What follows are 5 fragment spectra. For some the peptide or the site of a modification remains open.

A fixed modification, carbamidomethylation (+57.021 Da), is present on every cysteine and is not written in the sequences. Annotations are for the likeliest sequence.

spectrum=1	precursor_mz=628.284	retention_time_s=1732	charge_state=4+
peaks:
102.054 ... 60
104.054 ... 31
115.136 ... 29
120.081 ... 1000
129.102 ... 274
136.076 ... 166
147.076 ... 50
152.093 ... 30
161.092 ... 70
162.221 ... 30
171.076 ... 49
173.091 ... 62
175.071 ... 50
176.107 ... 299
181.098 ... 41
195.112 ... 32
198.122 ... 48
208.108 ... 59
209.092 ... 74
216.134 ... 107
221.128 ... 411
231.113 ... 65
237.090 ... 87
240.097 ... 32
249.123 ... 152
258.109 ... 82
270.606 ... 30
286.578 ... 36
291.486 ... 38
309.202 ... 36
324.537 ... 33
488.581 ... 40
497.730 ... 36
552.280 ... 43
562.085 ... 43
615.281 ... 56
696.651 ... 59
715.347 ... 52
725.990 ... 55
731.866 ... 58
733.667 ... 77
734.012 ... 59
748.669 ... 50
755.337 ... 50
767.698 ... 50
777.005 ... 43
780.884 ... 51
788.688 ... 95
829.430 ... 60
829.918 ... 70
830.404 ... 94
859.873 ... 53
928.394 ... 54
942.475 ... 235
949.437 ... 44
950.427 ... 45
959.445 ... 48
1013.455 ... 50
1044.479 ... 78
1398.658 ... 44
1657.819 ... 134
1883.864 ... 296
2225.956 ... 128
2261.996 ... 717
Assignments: imm E (102.054), imm M (104.054), imm F (120.081), imm Y (136.076), int. SS-CO (147.076), y2-CH4SO (173.091), int. SS (175.071), int. SK-H2O (198.122), int. SK (216.134), a2 (221.128), b2-H2O (231.113), y2 (237.090), b2 (249.123), y5 (615.281), y18+++ (696.651), y7 (830.404), y16++ (950.427), y8 (959.445), b9 (1044.479), y20 (2261.996)
Peptide: FTSSTSYNRGDSTFESKSYKM[Oxidation]A - 0.90
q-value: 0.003

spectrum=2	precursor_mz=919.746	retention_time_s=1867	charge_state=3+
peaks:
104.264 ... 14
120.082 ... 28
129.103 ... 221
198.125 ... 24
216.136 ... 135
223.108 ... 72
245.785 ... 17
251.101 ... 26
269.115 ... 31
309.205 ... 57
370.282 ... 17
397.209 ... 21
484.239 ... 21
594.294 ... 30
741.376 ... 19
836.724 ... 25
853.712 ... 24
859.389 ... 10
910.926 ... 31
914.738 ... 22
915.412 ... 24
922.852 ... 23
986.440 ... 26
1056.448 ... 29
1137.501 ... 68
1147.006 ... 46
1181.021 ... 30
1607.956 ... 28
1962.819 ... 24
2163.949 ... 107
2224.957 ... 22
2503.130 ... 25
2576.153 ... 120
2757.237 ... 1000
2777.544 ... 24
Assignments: imm F (120.082), a2 (223.108), b2 (251.101), y2 (269.115), y3 (397.209), y4 (484.239), b5 (594.294), b20++ (1137.501), b21++ (1181.021), y19 (2163.949), b23 (2576.153), precursor (2757.237)
Peptide: SYSKQFTSSTSYNRGDSTFESKSY - 0.90
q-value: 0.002

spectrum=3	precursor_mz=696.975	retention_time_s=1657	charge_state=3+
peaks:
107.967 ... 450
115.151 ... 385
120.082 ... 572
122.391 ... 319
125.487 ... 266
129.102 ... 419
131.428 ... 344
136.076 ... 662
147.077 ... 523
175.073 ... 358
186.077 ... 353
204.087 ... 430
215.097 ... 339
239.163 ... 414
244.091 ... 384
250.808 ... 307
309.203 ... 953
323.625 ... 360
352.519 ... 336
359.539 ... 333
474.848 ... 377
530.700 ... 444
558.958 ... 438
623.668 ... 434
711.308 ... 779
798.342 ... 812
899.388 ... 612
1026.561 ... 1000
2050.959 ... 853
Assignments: imm F (120.082), imm Y (136.076), a2 (147.077), b2 (175.073), b3-H2O (244.091), y6 (711.308), y7 (798.342), y8 (899.388)
Peptide: SSSYSKQFTSSTSYNRGDS - 0.60

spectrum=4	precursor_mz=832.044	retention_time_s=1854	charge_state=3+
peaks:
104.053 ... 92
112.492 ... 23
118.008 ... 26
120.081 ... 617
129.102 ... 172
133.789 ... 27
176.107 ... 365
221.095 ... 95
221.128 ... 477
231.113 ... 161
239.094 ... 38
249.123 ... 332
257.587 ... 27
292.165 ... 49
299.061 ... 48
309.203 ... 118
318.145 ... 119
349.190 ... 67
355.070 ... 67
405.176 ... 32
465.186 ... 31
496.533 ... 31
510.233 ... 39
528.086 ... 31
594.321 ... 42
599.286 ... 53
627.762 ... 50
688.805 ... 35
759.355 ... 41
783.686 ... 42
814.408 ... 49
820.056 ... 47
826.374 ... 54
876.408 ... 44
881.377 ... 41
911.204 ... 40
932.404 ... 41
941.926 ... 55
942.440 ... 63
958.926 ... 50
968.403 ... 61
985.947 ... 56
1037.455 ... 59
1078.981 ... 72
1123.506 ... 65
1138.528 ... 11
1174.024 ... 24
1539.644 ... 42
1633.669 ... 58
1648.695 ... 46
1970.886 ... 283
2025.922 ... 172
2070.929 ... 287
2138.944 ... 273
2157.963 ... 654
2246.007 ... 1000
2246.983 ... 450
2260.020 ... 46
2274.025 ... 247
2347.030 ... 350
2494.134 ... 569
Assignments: imm M (104.053), imm F (120.081), y2 (221.095), a2 (221.128), b2-H2O (231.113), b2 (249.123), int. YK (292.165), b3-H2O (318.145), y3 (349.190), b4-H2O (405.176), y5 (599.286), y12-NH3++ (688.805), y7 (814.408), precursor-NH3+++ (826.374), y16++ (942.440), y17++ (985.947), y20++ (1123.506), y21++ (1174.024), y17 (1970.886), y20 (2246.007), b20 (2274.025), y21 (2347.030)
Peptide: FTSSTSYNRGDSTFESKSYKMA - 0.90
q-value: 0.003

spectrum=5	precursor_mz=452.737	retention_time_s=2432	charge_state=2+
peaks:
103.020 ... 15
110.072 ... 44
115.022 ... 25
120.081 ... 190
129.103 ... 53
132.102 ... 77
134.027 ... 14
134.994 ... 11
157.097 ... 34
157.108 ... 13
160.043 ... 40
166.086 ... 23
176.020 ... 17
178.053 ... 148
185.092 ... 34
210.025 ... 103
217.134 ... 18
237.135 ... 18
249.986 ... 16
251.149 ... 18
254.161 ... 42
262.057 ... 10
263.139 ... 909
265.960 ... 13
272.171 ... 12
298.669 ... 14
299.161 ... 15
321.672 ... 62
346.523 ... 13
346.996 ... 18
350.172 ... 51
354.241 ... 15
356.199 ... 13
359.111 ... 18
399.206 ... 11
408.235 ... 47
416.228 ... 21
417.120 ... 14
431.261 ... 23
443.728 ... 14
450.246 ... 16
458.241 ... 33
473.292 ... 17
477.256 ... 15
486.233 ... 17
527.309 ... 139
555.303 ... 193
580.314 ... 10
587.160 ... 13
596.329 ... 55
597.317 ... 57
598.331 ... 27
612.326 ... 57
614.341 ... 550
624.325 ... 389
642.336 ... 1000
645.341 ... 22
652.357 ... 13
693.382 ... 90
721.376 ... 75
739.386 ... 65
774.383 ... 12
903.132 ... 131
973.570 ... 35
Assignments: imm F (120.081), int. SP-CO (157.097), y1 (166.086), int. SP (185.092), b2-NH3 (237.135), b2 (254.161), y2 (263.139), b6++ (321.672), y3 (350.172), int. PPGF (399.206), b4 (408.235), precursor-H2O++ (443.728), int. PPGFS (486.233), a5 (527.309), b5 (555.303), a6 (614.341), b6-H2O (624.325), b6 (642.336), b7-H2O (721.376), b7 (739.386)
Peptide: RPPGFSPF - 0.90
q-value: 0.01

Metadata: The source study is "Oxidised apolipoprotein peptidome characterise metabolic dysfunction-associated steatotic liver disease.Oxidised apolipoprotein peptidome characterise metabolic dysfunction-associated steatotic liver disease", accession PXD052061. This one is from Homo sapiens. Which protease was used? None; the peptides were measured undigested. The data come from Q Exactive.